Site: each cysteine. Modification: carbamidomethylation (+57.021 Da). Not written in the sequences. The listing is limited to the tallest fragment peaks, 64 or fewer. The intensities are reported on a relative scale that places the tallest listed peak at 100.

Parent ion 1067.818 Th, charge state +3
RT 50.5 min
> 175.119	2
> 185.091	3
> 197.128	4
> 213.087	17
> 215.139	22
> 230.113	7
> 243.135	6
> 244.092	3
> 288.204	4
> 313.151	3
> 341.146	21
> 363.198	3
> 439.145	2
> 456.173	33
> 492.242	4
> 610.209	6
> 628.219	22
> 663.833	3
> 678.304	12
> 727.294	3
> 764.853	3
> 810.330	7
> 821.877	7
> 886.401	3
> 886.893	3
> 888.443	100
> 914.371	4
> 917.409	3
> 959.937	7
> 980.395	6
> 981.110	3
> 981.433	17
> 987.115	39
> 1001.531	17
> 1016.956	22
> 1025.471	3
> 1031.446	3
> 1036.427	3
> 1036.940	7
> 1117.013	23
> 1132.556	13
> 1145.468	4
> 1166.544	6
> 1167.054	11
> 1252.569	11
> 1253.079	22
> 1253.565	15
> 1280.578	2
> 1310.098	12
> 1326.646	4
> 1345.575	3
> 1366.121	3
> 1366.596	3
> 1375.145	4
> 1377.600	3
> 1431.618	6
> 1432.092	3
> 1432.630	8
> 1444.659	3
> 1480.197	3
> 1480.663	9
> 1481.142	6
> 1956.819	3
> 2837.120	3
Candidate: ELPDQDGDVTVNFENSN[+0.9840]GHMIPIGEESTR (0.95)
Modified residues: deamidation on N17
Molecular formula: C133H205N37O53S
Theoretical neutral mass: 3200.4204 Da
Protein: Phosphatase and actin regulator 2 (PHACTR2, O75167)
Measured neutral mass: 3200.432 Da
Fragment matches:
| m/z | ion |
|---|---|
| 888.443 | y8 |
| 456.173 | internal PDQD |
| 1117.013 | y20(2+) |
| 628.219 | internal PDQDGD |
| 1253.079 | y23(2+)+i |
| 1016.956 | y18(2+) |
| 215.139 | a2 |
| 341.146 | internal PDQ |
| 1001.531 | y9 |
| 213.087 | internal PD |
| 1253.565 | b23-H2O(2+) |
| 1132.556 | y10 |
| 678.304 | y6 |
| 1310.098 | y24(2+) |
| 1167.054 | y21(2+)+i |
| 1252.569 | y23(2+) |
| 959.937 | y17(2+) |
| 821.877 | y15(2+) |
| 1166.544 | y21(2+) |
| 243.135 | b2 |
| 1431.618 | y26(2+) |
| 1326.646 | y12 |
| 492.242 | y4 |
| 764.853 | y14(2+) |
| 363.198 | y3 |
| 244.092 | internal DQ |
| 663.833 | y12(2+) |
| 886.401 | y16(2+) |
| 185.091 | internal PD-CO |
| 175.119 | y1 |

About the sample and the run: The specimen is from Homo sapiens. The digestion used trypsin. The fragmentation method was HCD.